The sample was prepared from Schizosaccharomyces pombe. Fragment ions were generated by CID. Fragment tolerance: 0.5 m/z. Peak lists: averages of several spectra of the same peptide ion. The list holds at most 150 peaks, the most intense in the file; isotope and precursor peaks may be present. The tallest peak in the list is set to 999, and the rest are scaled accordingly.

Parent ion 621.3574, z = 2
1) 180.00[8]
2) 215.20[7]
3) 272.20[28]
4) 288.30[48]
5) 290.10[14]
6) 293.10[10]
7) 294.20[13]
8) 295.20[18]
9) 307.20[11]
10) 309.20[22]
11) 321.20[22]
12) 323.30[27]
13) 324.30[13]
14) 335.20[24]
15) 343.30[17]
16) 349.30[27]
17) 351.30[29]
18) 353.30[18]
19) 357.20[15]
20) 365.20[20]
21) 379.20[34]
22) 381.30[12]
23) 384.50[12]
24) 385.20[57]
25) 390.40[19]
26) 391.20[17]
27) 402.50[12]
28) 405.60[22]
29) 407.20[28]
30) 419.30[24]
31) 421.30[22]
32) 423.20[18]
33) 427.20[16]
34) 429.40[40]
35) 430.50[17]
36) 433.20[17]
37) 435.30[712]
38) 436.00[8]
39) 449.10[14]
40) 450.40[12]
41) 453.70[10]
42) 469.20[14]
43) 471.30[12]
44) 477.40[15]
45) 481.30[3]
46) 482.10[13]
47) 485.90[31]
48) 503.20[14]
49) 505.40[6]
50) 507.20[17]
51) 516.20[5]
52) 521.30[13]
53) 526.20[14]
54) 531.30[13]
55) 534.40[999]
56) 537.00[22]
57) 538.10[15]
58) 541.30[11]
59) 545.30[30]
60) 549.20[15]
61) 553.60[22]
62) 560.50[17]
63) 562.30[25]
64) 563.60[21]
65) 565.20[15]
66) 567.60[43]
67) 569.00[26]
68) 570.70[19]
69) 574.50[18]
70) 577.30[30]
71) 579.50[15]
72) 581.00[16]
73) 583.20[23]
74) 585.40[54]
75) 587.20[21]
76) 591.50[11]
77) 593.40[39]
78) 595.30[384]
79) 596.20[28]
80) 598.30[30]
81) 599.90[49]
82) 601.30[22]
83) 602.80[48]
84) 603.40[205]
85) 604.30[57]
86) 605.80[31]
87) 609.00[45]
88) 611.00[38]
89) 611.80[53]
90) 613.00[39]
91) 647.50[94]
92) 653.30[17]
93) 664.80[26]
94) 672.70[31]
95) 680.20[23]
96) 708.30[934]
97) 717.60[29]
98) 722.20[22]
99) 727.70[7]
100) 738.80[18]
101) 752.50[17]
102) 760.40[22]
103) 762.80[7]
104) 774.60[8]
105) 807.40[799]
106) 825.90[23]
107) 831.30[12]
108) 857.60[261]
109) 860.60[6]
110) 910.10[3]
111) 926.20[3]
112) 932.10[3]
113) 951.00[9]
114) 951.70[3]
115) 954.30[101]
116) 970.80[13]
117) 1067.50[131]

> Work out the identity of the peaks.
mz,ion
288.30,y(2)
435.30,y(3)
534.40,y(4)
647.50,y(5)
857.60,y(7)
429.40,y(7) 2+
485.90,y(8) 2+
272.20,b(2)
385.20,b(3)
595.30,b(5)
708.30,b(6)
807.40,b(7)
1067.50,b(9)
577.30,b(5)-H2O
596.20,b(5) isotope

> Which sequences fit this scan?
1. E(pyro)C(cam)LPLIVFLR [near certain, 99%]